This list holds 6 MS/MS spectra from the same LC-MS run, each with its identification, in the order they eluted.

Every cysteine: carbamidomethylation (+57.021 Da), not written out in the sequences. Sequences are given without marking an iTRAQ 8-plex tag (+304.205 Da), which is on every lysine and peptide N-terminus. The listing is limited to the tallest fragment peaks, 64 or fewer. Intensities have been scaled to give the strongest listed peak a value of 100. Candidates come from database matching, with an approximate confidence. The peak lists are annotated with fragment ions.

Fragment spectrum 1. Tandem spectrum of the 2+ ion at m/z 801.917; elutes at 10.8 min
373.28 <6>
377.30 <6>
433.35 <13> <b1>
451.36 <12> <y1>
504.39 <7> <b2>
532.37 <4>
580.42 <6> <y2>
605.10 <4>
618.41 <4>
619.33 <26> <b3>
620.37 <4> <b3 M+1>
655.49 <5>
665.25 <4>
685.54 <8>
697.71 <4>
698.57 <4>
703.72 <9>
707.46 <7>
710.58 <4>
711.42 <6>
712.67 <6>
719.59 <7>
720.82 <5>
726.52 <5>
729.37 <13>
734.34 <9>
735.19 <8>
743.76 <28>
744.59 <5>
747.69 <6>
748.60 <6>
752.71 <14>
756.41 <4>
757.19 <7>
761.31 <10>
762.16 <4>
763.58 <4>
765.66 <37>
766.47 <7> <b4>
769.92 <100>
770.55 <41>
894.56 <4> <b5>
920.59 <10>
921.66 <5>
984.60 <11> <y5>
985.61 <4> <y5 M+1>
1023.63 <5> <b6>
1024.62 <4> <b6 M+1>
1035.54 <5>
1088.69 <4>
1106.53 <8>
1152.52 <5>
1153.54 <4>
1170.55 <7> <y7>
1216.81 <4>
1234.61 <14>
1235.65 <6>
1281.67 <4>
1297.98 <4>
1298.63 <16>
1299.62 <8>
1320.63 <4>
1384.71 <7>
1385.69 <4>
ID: QADM[Oxidation]QEEK [high]

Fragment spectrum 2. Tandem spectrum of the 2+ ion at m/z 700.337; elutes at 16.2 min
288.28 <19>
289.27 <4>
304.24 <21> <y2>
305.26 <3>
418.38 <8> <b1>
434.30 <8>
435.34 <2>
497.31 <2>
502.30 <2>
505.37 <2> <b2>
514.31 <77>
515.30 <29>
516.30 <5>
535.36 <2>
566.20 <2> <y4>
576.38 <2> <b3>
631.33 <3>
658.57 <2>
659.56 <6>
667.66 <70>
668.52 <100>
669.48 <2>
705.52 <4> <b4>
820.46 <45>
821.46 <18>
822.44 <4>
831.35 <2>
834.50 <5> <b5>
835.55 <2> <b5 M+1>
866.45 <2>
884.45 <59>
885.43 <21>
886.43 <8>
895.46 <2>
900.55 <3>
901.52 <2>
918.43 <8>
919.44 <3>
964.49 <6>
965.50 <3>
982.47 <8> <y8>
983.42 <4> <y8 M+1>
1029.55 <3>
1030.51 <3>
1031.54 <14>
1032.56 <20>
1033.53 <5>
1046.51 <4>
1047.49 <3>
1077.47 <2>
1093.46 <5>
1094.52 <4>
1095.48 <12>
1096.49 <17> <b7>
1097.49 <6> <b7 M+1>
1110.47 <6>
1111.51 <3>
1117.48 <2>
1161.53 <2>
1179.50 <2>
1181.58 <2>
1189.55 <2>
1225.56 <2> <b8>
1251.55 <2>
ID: LSAEEM[Oxidation]DER [high]

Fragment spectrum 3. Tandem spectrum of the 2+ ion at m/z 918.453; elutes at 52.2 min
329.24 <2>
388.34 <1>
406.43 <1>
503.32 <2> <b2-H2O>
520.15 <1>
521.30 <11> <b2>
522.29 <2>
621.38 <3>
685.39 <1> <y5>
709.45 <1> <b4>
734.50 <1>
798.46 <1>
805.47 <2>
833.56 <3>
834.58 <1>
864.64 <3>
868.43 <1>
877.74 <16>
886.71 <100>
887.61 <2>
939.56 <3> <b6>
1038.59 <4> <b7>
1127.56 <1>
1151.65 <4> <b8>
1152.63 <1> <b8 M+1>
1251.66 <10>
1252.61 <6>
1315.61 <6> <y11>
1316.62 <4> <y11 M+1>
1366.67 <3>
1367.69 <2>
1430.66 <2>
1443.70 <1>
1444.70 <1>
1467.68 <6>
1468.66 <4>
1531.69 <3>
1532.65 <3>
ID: TDSTTEVIYEAM[Oxidation]R [high]

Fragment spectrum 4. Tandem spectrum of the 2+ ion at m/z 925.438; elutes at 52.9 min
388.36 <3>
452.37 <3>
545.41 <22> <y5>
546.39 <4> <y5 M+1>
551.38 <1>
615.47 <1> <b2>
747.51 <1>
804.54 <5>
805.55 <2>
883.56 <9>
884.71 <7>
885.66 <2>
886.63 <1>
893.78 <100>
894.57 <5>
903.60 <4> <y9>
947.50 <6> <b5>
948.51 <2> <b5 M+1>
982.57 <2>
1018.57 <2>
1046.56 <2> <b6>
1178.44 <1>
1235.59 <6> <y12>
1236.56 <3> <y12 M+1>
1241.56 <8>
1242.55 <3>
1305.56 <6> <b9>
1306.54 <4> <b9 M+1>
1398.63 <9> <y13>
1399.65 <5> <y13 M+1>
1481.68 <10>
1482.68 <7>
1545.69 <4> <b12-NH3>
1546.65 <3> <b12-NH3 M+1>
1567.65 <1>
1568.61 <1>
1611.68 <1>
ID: M[Oxidation]YGCDVGSDGSLLR [very high]

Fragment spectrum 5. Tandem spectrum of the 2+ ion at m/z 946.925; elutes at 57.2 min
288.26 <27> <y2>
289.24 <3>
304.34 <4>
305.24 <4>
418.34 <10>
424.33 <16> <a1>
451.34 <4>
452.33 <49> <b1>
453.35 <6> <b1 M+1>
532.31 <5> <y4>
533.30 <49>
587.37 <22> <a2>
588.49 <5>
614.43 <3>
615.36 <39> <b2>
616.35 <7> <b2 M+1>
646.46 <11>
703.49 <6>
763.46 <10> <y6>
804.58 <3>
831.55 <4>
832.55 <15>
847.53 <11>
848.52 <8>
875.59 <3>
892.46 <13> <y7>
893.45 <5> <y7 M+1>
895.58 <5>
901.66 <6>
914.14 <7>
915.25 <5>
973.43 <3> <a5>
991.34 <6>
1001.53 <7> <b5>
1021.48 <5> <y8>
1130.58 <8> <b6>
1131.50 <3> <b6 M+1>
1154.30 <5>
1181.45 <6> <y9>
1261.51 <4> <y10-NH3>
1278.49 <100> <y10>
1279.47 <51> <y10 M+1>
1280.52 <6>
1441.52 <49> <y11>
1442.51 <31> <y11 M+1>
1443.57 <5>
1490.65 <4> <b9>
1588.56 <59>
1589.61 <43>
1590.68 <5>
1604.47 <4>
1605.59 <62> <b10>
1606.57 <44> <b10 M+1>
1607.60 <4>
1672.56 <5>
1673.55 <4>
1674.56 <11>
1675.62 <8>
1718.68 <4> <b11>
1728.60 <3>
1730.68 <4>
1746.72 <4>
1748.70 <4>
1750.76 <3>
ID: FYPCEECAEDIR [very high]

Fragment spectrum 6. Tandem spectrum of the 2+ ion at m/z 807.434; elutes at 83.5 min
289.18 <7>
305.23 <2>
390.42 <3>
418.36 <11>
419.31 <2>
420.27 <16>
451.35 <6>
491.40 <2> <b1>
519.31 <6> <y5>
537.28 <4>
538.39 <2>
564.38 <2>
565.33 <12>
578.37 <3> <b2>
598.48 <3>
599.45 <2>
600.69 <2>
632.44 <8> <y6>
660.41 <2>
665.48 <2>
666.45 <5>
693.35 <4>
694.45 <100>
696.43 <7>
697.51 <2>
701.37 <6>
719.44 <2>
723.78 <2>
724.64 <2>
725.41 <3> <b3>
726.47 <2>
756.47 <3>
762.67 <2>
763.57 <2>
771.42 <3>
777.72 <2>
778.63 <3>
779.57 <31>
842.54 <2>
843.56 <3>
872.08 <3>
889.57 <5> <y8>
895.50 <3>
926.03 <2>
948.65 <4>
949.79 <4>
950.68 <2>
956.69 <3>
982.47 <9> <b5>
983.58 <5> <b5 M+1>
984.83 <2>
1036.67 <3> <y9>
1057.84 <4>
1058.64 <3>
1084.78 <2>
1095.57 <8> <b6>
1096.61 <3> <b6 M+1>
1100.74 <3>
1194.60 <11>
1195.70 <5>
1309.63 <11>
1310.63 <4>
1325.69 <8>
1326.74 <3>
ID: WSFQELGSLSR [high]

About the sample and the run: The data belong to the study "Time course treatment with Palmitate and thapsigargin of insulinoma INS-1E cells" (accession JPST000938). Sample origin: Rattus rattus. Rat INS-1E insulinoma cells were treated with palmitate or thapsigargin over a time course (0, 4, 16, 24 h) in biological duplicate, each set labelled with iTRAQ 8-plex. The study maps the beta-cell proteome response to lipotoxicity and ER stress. Sample details: material: INS-1E insulinoma cells; strain: INS-1E. The digestion used trypsin. MS instrument: LTQ Orbitrap Velos | fragmentation: CID. MS2 resolution: low (0.5 m/z tolerance).